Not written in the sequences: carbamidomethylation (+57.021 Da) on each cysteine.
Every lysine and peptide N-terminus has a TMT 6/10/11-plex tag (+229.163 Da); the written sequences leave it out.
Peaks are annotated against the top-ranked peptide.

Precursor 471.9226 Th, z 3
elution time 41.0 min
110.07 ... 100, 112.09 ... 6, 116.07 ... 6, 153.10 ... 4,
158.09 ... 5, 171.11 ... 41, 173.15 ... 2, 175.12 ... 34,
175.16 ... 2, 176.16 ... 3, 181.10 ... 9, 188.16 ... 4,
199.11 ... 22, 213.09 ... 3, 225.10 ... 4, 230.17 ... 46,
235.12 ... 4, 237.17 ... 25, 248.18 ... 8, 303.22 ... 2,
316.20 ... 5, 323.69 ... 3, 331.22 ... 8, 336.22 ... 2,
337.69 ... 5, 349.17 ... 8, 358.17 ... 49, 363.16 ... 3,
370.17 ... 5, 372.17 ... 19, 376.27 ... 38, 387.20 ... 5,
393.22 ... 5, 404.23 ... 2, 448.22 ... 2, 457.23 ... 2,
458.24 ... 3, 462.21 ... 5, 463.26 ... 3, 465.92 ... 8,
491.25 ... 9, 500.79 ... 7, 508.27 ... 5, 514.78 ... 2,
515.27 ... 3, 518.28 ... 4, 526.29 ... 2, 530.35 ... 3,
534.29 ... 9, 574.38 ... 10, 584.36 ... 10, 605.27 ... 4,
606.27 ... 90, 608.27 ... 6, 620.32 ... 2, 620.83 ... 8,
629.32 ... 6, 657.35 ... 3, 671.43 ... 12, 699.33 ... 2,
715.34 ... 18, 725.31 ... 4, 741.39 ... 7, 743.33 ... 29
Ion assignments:
110.07,imm(H)
606.27,b3
230.17,whole tag
171.11,int. PT-28
376.27,y1
743.33,b4
237.17,y2(2+)
199.11,int. PT
372.17,b4(2+)
715.34,a4
671.43,y4
574.38,y3
181.10,int. PT-18
491.25,b2
465.92,p-18(3+)
331.22,b1
462.21,b6-18(2+)
235.12,int. HP
363.16,b4-18(2+)
463.26,a2
303.22,a1
336.22,y4(2+)
Top candidate: TCDHPTPK
Estimated confidence: almost certain, 99%
Modified residues: only the fixed ones
Formula: C55[13C]8H102N14[15N]2O18S
Theoretical neutral mass: 1412.7488 Da
Precursor error: -2.0 ppm
Taxon: Felis catus
Precursor neutral mass: 1412.746 Da

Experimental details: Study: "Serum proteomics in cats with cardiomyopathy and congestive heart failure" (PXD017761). This sample is of Felis catus origin. Recorded for this sample: material: serum. Protease for the digest: trypsin. Acquisition instrument: Q Exactive.